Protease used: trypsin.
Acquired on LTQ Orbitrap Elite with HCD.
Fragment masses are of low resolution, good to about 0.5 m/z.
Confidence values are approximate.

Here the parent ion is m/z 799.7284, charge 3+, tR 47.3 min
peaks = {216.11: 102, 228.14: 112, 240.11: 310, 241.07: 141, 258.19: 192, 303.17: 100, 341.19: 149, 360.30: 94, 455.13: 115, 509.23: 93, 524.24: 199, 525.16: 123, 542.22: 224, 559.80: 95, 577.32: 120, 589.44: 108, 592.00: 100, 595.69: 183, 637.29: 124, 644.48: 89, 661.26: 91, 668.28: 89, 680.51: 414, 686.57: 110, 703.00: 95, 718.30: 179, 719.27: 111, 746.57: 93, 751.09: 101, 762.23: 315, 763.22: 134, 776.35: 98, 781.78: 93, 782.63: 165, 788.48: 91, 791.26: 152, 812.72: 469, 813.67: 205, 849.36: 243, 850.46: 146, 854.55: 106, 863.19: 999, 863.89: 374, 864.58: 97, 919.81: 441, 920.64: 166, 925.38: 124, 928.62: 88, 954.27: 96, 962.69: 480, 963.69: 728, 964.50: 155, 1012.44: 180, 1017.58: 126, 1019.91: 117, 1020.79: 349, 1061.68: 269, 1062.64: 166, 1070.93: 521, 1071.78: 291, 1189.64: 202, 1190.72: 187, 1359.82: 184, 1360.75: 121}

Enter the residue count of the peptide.
A total of 21 residues.

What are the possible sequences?
EQTNSLTTYGIQVIMENDKGR, 99%

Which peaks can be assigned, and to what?
240.11 -> b2-H2O | 258.19 -> b2 | 341.19 -> b3-H2O | 360.30 -> y3 | 542.22 -> b5-H2O or y14 3+ | 589.44 -> y5 | 595.69 -> y10 2+ | 680.51 -> y12 2+ | 718.30 -> y6 or b13 2+ | 762.23 -> y13 2+ | 812.72 -> y14 2+ | 849.36 -> y7 | 850.46 -> y7 isotope | 863.19 -> y15 2+ | 919.81 -> y16 2+ | 962.69 -> y8 | 1019.91 -> b18 2+ or y18 2+ | 1061.68 -> y9 | 1062.64 -> y9 isotope | 1070.93 -> y19 2+ | 1189.64 -> y10 | 1190.72 -> y10 isotope | 1359.82 -> y12 | 1360.75 -> y12 isotope

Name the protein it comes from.
Uncharacterized protein (Ccel_0539, B8I6M9, Ruminiclostridium cellulolyticum), residues 34 to 54.

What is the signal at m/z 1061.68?
That peak, m/z 1061.68, is y9: the last 9 residues (VIMENDKGR), charge 1+.

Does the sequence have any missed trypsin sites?
After K19; 1 in total.